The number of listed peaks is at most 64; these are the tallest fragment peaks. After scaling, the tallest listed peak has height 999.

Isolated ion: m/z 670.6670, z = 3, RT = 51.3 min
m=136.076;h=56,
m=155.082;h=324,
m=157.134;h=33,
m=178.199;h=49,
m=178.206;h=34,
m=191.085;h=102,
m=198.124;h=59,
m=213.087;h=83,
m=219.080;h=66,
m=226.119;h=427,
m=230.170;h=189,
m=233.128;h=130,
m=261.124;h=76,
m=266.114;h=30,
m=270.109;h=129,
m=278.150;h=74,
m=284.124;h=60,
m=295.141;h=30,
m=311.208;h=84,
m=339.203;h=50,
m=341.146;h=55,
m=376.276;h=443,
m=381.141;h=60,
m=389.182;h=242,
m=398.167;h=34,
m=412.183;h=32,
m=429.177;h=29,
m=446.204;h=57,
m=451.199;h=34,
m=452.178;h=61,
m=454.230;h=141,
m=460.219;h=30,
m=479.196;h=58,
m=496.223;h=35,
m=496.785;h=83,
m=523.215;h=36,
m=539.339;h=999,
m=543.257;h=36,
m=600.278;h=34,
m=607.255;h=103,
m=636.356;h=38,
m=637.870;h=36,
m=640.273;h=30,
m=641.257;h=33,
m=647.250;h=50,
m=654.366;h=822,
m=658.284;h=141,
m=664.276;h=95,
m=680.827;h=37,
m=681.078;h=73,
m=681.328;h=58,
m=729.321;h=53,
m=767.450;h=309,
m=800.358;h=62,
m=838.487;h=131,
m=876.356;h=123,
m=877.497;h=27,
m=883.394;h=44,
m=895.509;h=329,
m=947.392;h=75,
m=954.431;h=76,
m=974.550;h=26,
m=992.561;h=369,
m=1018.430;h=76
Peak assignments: {"y1": 376.28, "y2": 539.34, "y3": 654.37, "y4": 767.45, "y5": 838.49, "y6": 895.51, "y7": 992.56, "y7²⁺": 496.79, "b2": 219.08, "b4": 479.20, "b5": 607.26, "b6": 664.28, "b8": 876.36, "b9": 947.39, "b10": 1018.43, "y3-H2O": 636.36, "y6-H2O": 877.50, "y7-H2O": 974.55, "b2-CH4SO": 155.08, "b5-CH4SO": 543.26, "b6-CH4SO": 600.28, "b6-NH3": 647.25, "b9-CH4SO": 883.39, "b10-CH4SO": 954.43, "a2": 191.09, "a4": 451.20, "int. PD": 213.09, "int. APG": 226.12, "int. PY-CO": 233.13, "int. PY": 261.12, "int. GPD": 270.11, "int. PDA": 284.12, "int. PGAL": 339.20, "int. GPDA": 341.15, "int. PYQ": 389.18, "int. QGPD": 398.17, "int. PYQG": 446.20, "int. PGALD": 454.23, "int. APYQ": 460.22, "int. PYQGPD": 658.28, "Imm-Y": 136.08, "tag ion": 230.17}
Peptide matches:
* M(ox)APYQGPDAAPGALDYK(tmt), probability 99%
Modifications: oxidation on M1 and a TMT 6/10/11-plex tag on K17; Mass error: +1.2 ppm; Explained intensity: 87%; Cleavages seen: 13 of 16; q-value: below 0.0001; Organism: Mus musculus; Residues whose order the peaks leave open: M1-A2, P3-Y4, P7-D8

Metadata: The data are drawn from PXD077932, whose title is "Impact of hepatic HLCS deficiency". This one is from Mus musculus. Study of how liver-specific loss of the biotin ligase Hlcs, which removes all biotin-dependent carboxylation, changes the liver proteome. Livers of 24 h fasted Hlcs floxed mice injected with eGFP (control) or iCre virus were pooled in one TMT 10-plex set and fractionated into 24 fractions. Sample details: run type: fraction series; material: liver; genotype: Hlcs floxed; time: 24 h fasted; tmt mix: eGFP-injected control and iCre-injected Hlcs liver knockout; fraction: 12. Protease used: trypsin. Acquisition: HCD on Orbitrap Fusion Lumos.